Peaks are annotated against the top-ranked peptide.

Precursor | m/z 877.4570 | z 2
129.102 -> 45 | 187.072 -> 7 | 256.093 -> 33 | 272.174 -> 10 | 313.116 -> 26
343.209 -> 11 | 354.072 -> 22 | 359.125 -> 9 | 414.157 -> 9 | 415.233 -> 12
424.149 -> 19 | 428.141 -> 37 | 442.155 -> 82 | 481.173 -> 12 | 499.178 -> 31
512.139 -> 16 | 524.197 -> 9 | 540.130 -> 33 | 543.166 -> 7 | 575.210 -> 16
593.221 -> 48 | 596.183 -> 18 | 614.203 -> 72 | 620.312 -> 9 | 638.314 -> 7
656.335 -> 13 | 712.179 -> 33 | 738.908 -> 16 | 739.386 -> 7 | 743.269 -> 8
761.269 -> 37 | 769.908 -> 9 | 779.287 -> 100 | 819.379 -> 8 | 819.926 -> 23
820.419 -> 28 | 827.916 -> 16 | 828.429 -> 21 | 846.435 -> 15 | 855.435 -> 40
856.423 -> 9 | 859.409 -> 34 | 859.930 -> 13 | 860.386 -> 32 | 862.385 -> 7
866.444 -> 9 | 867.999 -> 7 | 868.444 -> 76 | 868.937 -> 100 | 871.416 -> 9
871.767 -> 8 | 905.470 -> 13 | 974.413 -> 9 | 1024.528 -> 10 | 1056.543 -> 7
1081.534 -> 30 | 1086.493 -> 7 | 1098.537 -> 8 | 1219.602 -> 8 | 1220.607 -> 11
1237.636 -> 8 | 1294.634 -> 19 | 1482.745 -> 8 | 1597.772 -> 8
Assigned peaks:
272.174 → y2 +PR
343.209 → y3 +A
769.908 → y18 2+
820.419 → y19 2+ +T
656.335 → b9
871.416 → b12 +GGT
1482.745 → b19
866.444 → y9-NH3
1024.528 → y11-NH3
1081.534 → y12-NH3
1237.636 → y14-NH3
638.314 → b9-H2O
868.444 → precursor-H2O 2+
868.937 → precursor-NH3 2+
Sequence: GGTGGIGGVGGTGGVGNRAPR, fairly confident
Explained intensity: 23%
Protein: Multimerin-1 (MMRN1, Q13201)
Taxon: Homo sapiens
Measured neutral mass: 1752.899 Da

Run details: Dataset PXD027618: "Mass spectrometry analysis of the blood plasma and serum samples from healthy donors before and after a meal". Species sampled: Homo sapiens. Conditions of this sample: material: blood serum; clinical group: healthy; extract: endogenous peptides (below 10 kDa ultrafiltrate, C18 desalted). The peptides were measured without protease digestion. Instrument = Q Exactive HF.